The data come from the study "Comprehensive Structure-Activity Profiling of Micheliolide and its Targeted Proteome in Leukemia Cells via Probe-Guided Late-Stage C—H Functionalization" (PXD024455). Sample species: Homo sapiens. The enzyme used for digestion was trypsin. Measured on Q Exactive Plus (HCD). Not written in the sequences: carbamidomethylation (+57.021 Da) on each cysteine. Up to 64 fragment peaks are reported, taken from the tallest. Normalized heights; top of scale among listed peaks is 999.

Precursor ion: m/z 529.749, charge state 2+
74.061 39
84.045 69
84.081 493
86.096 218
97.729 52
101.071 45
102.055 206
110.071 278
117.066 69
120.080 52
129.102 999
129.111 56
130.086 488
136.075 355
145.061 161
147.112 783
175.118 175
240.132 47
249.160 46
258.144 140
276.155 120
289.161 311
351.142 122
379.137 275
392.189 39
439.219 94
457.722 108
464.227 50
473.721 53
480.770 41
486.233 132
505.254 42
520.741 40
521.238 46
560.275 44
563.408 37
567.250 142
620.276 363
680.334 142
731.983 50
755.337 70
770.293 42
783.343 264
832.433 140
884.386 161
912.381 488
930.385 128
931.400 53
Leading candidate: SGGFRDYEK
Probability correct: 99%
Runners-up: none
Modified residues: none; Chemical formula: C46H67N13O16; Calculated mass: 1057.4829 Da; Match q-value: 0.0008; From protein: Ubiquitin-associated and SH3 domain-containing protein B (UBASH3B, Q8TF42); Observed mass: 1057.483 Da; Stretches of unproven order: G3-R5
Interpreted peaks: 84.045 immonium E-H2O, 84.081 immonium K-NH3, 102.055 immonium E, 117.066 a2, 120.080 immonium F, 129.102 y1-H2O, 130.086 y1-NH3, 136.075 immonium Y, 145.061 b2, 147.112 y1, 258.144 y2-H2O, 276.155 y2, 439.219 y3, 457.722 y7²⁺, 486.233 y8²⁺, 505.254 b5, 520.741 precursor-H2O²⁺, 521.238 precursor-NH3²⁺, 620.276 b6, 783.343 b7, 884.386 a8, 912.381 b8